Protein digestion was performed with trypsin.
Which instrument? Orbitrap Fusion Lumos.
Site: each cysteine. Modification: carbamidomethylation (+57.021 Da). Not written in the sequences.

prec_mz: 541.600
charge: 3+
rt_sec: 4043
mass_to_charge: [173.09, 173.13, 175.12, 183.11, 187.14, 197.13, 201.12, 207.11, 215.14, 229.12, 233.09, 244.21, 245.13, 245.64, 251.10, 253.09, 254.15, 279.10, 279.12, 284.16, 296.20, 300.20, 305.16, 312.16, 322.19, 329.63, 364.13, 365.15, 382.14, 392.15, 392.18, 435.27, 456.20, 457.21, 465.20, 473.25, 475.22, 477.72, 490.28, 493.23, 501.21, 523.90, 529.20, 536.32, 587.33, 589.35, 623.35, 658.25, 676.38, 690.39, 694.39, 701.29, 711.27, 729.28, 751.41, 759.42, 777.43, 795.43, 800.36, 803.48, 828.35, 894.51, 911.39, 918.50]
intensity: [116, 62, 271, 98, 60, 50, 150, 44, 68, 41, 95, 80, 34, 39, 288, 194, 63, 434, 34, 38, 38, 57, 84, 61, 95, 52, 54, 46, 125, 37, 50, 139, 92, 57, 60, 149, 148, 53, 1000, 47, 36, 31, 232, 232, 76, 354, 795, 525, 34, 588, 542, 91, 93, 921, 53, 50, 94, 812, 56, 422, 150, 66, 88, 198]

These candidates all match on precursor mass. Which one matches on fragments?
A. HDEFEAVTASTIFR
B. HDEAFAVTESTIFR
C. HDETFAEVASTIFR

Which one? A, HDEFEAVTASTIFR.

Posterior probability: 99%
Ion assignments: 175.12 y1, 322.19 y2, 435.27 y3, 536.32 y4, 623.35 y5, 694.39 y6, 795.43 y7, 894.51 y8, 253.09 b2, 382.14 b3, 529.20 b4, 658.25 b5, 329.63 b5++, 729.28 b6, 365.15 b6++, 828.35 b7, 465.20 b8++, 305.16 y2-NH3, 676.38 y6-H2O, 777.43 y7-H2O, 364.13 b3-H2O, 711.27 b6-H2O, 911.39 b8-H2O, 456.20 b8-H2O++, 501.21 a4, 701.29 a6, 800.36 a7, 173.09 int(TA), 173.13 int(VT-CO), 183.11 int(VT-H2O), 187.14 int(TI-CO), 197.13 int(TI-H2O), 201.12 int(VT), 215.14 int(TI), 392.15 int(DEF)